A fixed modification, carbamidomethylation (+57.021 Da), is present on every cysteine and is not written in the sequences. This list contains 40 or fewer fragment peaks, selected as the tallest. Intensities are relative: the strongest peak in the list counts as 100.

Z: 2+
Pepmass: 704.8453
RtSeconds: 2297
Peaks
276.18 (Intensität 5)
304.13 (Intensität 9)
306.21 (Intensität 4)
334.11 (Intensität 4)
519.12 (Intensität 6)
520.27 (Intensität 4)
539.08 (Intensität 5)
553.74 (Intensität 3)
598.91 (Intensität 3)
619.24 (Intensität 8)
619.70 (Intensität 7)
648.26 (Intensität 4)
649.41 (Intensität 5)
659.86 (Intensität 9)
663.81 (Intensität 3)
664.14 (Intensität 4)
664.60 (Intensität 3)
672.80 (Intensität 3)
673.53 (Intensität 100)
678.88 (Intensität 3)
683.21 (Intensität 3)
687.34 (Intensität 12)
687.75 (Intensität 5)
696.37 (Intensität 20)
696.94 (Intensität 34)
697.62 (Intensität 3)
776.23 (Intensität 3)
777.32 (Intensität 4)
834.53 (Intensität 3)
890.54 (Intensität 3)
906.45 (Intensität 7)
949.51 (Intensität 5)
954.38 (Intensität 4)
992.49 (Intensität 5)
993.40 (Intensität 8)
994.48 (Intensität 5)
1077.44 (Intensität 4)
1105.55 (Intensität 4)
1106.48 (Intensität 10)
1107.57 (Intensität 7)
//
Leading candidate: M[Oxidation]GVLSEKECIAR, very likely, 90%
Mods: oxidation on M1
Mass error: -6.4 ppm
Backbone bonds with an ion: 4 of 11
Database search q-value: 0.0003
From protein: GS catalytic domain-containing protein (AB1Y20_014018, A0AB34II45)
Residues: 579-590
Taxon: Prymnesium parvum
Residues the ladder does not order: M1-V3, S5-K7, C9-R12
Fragment ions:
* 304.13 = b3
* 519.12 = y4
* 992.49 = y8
* 276.18 = a3
* 1105.55 = y9
* 648.26 = y5
* 890.54 = b8

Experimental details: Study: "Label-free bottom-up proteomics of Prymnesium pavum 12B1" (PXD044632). The sample is from Prymnesium parvum. Conditions of this sample: strain: 12B1; material: lyophilized cell pellet; extract: tryptic peptides (urea/SDS lysate). Protease for the digest: trypsin. The spectra come from Orbitrap Fusion, and fragmentation was by CID. Fragment tolerance: 0.5 m/z.